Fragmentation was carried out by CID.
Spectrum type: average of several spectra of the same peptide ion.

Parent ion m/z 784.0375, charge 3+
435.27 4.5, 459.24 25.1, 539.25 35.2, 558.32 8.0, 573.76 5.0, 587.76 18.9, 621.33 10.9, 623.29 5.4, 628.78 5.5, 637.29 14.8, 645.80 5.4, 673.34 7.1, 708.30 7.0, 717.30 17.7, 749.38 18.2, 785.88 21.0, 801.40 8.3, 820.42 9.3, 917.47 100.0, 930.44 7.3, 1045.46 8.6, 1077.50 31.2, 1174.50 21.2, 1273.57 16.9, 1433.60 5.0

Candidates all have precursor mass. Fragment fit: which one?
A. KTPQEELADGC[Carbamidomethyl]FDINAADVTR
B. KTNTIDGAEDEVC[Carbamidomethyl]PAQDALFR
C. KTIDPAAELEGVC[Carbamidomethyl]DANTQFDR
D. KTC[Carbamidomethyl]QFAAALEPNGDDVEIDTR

(B)

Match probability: 99%
Annotated peaks:
- y3, 435.27
- y5, 621.33
- y6, 749.38
- y7, 820.42
- y8, 917.47
- y8^2+, 459.24
- y9, 1077.50
- y9^2+, 539.25
- b5, 558.32
- b6, 673.34
- b8, 801.40
- b9, 930.44
- b10, 1045.46
- b11, 1174.50
- b11^2+, 587.76
- b12, 1273.57
- b12^2+, 637.29
- b13, 1433.60
- b13^2+, 717.30
- b12-NH3^2+, 628.78
- b13-H2O^2+, 708.30